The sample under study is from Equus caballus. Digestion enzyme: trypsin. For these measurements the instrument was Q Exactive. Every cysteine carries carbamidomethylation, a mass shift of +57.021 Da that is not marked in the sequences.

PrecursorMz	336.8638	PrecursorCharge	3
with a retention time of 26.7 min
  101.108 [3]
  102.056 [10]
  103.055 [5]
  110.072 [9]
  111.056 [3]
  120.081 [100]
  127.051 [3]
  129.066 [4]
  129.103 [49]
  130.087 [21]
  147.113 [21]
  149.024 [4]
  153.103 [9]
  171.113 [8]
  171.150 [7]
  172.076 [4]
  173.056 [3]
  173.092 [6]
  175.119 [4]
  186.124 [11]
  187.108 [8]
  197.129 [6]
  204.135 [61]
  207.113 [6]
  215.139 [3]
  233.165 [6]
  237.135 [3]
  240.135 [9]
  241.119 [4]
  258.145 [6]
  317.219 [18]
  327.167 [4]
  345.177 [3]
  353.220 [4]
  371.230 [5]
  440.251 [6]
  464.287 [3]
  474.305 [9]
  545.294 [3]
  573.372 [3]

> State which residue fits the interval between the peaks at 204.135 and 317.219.
The match is leucine or isoleucine (L/I): gap 113.084, residue mass 113.084.

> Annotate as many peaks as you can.
101.108 is a1, 102.056 is imm(E), 120.081 is imm(F), 129.103 is y1-18, 130.087 is y1-17, 147.113 is y1, 171.113 is int IG, 186.124 is y2-18, 187.108 is y2-17, 204.135 is y2, 240.135 is b2-18, 241.119 is b2-17, 258.145 is b2, 317.219 is y3, 353.220 is b3-18, 371.230 is b3, 440.251 is b4-18, 464.287 is y4, 545.294 is b5

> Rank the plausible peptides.
KELSSFIGK
Match probability: 0.99

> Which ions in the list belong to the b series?
b2, b3 and b5.

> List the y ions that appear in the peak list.
y1, y2, y3 and y4.